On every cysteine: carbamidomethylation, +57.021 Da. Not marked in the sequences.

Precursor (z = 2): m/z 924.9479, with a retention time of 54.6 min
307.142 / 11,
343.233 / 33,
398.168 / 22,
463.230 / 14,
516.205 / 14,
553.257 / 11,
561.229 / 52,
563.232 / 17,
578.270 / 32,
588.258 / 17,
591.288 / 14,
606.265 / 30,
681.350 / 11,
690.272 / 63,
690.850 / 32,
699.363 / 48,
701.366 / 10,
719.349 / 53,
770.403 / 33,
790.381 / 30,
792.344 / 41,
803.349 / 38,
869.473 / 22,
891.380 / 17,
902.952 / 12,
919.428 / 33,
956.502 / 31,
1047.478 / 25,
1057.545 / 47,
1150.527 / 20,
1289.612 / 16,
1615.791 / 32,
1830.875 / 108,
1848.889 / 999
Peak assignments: 343.23: y3+ | 699.36: y7+ | 770.40: y8+ | 869.47: y9+ | 956.50: y10+ | 1057.55: y11+ | 690.85: y13++ | 606.27: b5+ | 792.34: b6+ | 1150.53: b10+ | 681.35: y7-H2O+ | 588.26: b5-H2O+ | 578.27: a5+ | 1848.89: precursor+
Peptide call: AYFSHWTSVAPGSDPVK (0.99)
Chemical formula: C86H121N21O25
Monoisotopic mass: 1847.8842 Da
Intensity explained: 70%
Bond coverage: 8 of 16
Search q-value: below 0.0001
From protein: Hemoglobin, alpha adult 2 (LOC115199010, A0A673W461)
Measured neutral mass: 1847.881 Da
Order taken from the database: A1-S4, P11-D14, P15-K17

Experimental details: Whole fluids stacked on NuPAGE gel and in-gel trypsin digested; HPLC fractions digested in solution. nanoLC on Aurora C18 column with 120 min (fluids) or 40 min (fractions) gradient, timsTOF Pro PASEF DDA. The sample was digested using trypsin. MS instrument: timsTOF Pro.